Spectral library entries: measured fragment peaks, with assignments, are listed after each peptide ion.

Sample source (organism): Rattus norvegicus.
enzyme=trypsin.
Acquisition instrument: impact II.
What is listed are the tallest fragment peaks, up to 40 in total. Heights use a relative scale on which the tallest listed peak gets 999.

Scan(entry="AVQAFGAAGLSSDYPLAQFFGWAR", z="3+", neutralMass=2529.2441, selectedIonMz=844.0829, peaks={175.116: (133, "y1"), 201.122: (175, "LS internal"), 211.141: (144, "PL internal"), 213.084: 131, 244.093: 135, 256.145: 136, 282.180: (141, "PLA internal"), 298.136: 122, 299.170: (283, "b3"), 308.160: 120, 329.145: 130, 347.170: (301, "QAF internal"), 370.202: (232, "b4"), 387.165: 140, 410.240: (131, "PLAQ internal"), 414.220: (132, "y3-18"), 432.229: (127, "y3"), 439.253: 128, 458.201: 135, 472.244: 138, 489.274: 279, 529.232: 134, 597.387: 145, 615.398: 407, 627.295: 139, 636.322: (255, "y5"), 645.329: (210, "b7"), 651.240: 120, 678.317: 130, 716.372: (267, "b8"), 763.355: 123, 773.394: (254, "b9"), 783.386: (581, "y6"), 881.413: 119, 911.457: (444, "y7"), 930.721: 139, 973.517: (181, "b11"), 982.484: (763, "y8"), 1095.565: (255, "y9"), 1192.620: (999, "y10")})
Chance of being right: 99%